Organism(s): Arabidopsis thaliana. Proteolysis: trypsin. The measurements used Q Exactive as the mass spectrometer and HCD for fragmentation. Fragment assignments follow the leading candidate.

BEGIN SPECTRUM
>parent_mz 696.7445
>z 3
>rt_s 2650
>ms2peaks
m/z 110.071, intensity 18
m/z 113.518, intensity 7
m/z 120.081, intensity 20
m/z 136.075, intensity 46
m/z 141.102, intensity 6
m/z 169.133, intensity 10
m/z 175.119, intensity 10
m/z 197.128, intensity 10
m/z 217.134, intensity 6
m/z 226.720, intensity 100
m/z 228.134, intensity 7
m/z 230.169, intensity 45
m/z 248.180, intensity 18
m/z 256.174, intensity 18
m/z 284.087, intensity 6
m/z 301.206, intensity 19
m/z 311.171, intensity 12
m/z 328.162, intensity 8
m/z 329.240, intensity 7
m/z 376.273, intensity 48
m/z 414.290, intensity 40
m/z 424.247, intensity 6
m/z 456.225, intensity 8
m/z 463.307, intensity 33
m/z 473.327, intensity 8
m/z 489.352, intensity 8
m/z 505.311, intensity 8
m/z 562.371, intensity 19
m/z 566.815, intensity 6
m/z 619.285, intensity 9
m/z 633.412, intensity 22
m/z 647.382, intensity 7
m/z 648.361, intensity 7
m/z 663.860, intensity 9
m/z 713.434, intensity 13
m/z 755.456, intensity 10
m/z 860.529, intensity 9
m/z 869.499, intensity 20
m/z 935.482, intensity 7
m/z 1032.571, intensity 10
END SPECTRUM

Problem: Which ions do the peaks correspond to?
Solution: y1 +K(tmt) (376.273) | y2 +S (463.307) | y3 +V (562.371) | y4 +A (633.412) | y6 +NL (860.529) | b1 +(tmt)-A (301.206) | b2 +I (414.290) | b5 +PPF (755.456) | b6 +N (869.499) | b7 +Y (1032.571) | internal-PV-CO (169.133) | internal-PV (197.128) | internal-NL (228.134) | internal-PVN (311.171) | internal-PVNL (424.247) | internal-PPFN (456.225) | internal-PPFNY (619.285) | imm(F) (120.081) | imm(Y) (136.075) | tag ion (230.169)

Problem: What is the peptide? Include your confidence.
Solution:
- (tmt)-AIPPFNYPVNLAVSK(tmt): high

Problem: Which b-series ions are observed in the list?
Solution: b1, b2, b5, b6 and b7.